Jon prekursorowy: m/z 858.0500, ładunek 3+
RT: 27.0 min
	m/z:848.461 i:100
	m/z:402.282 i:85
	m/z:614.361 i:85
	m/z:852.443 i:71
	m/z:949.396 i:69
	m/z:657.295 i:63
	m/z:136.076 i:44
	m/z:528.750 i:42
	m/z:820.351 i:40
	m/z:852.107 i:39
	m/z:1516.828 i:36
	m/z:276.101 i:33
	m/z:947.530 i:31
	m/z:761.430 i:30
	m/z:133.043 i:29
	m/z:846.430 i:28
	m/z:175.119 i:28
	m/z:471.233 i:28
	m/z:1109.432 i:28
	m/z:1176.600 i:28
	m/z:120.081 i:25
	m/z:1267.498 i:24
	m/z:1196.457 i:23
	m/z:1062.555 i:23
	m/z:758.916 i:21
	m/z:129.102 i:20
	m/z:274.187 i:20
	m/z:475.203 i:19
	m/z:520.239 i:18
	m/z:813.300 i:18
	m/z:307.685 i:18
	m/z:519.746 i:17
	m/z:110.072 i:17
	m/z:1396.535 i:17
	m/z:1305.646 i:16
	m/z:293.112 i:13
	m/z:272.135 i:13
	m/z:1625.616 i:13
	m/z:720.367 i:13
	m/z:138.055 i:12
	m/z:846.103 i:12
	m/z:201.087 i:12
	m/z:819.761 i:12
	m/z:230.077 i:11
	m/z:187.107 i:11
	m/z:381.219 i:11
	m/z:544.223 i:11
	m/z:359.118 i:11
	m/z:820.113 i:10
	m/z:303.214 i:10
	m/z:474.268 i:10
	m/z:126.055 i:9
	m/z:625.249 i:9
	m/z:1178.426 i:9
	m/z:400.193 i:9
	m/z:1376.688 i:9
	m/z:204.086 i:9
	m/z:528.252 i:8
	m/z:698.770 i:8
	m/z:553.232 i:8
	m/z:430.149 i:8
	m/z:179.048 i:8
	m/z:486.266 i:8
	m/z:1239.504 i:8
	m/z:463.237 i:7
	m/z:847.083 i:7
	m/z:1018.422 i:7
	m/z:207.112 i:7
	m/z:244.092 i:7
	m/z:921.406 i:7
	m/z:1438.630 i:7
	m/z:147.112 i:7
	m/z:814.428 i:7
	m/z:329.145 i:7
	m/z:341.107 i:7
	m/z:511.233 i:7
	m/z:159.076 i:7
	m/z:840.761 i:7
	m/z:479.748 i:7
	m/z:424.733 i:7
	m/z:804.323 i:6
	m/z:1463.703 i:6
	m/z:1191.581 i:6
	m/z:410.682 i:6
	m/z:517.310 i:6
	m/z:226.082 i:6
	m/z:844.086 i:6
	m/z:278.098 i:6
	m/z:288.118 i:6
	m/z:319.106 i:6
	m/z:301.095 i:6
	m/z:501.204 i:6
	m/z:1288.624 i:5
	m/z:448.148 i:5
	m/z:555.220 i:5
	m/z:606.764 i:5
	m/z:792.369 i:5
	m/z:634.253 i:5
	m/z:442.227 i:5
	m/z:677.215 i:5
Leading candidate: RDQAGEYEC(cam)SAENDVSFPDVRK
Match confidence: 99%
Modifications: carbamidomethylation on C9; Formula: C106H162N32O41S; Calculated mass: 2571.1296 Da; Mass error: -0.6 ppm; Share of listed intensity explained: 64%; Bond coverage: 20 of 21; Order taken from the database: R1-D2
Identified fragments: 120.081 (immonium F); 129.102 (y1-H2O); 133.043 (immonium C(cam)); 136.076 (immonium Y); 147.112 (y1); 159.076 (internal SA); 187.107 (internal VS); 201.087 (internal AE); 230.077 (internal ND); 244.092 (internal DQ); 272.135 (b2); 288.118 (internal SAE); 293.112 (internal EY); 301.095 (internal C(cam)SA-H2O); 303.214 (y2); 307.685 (y5++); 319.106 (internal C(cam)SA); 329.145 (internal NDV); 341.107 (internal END-H2O); 359.118 (internal END); 381.219 (y6++); 400.193 (b3); 402.282 (y3); 410.682 (b7++); 424.733 (y7++); 448.148 (internal EC(cam)SA); 471.233 (b4); 474.268 (y8++); 475.203 (b8++); 517.310 (y4); 528.252 (b5); 555.220 (b9++); 614.361 (y5); 625.249 (b11-H2O++); 634.253 (b11++); 657.295 (b6); 698.770 (b12++); 761.430 (y6); 820.351 (b7); 848.461 (y7); 921.406 (a8); 947.530 (y8); 949.396 (b8); 1062.555 (y9); 1109.432 (b9); 1176.600 (y10); 1196.457 (b10); 1239.504 (a11); 1267.498 (b11); 1288.624 (y11-NH3); 1305.646 (y11); 1376.688 (y12); 1396.535 (b12); 1463.703 (y13); 1625.616 (b14)

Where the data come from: Sample species: Homo sapiens. Sample details: material: urine; clinical group: healthy; extract: protein fraction (ultrafiltration retentate, digested); fraction: fraction 7-9; method: LC-MS/MS, Q Exactive. Fragmentation | HCD.